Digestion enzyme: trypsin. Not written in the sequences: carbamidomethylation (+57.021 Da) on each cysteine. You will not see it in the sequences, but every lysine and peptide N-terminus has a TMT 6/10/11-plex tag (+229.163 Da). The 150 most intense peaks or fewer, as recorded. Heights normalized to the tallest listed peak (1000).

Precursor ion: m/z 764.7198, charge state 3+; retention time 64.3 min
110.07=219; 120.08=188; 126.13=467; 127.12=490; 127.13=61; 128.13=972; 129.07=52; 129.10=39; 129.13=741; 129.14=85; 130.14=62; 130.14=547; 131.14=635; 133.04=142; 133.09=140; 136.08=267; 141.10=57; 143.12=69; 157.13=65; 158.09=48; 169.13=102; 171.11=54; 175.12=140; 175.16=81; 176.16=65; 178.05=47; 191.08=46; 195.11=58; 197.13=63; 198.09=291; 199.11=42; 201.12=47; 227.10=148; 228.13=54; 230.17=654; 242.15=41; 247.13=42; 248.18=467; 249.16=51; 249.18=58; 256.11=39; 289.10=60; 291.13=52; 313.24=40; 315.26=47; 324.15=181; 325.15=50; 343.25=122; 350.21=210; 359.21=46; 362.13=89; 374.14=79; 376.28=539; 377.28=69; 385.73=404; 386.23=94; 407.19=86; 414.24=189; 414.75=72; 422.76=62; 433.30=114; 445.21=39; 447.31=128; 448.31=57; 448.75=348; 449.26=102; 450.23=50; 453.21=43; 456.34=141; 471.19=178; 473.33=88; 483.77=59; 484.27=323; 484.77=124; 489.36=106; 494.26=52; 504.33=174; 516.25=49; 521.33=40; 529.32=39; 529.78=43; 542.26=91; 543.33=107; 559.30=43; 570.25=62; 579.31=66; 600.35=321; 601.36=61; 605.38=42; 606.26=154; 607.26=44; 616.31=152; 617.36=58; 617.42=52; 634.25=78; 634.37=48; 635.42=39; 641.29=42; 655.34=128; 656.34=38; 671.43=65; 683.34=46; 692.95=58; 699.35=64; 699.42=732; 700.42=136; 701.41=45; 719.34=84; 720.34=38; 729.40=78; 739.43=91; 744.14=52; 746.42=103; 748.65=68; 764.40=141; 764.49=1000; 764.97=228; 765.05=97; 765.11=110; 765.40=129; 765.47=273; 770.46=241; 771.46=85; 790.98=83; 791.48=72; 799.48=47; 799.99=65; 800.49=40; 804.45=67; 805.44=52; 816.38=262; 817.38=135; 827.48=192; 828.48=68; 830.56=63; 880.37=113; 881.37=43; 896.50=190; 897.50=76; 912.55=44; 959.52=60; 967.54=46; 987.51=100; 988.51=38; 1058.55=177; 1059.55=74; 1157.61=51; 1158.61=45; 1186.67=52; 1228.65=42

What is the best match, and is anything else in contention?
ELAGVAGCAVAIAPPEM(ox)YID [0.95]

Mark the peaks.
* 247.13 = y2
* 880.37 = y7
* 359.21 = b1
* 543.33 = b3
* 600.35 = b4
* 699.42 = b5
* 770.46 = b6
* 827.48 = b7
* 987.51 = b8
* 1058.55 = b9
* 1157.61 = b10
* 1228.65 = b11
* 816.38 = y7-CH4SO
* 671.43 = a5
* 799.48 = a7
* 959.52 = a8
* 133.04 = immonium C(cam)
* 136.08 = immonium Y
* 230.17 = cleaved tag
* 126.13 = reporter
* 127.12 = reporter
* 127.13 = reporter
* 128.13 = reporter
* 129.13 = reporter
* 129.14 = reporter
* 130.14 = reporter
* 130.14 = reporter
* 131.14 = reporter
* 601.36 = b4 iso1
* 700.42 = b5 iso1
* 771.46 = b6 iso1
* 800.49 = a7 iso1
* 817.38 = y7-CH4SO iso1
* 828.48 = b7 iso1
* 881.37 = y7 iso1
* 988.51 = b8 iso1
* 1059.55 = b9 iso1
* 1158.61 = b10 iso1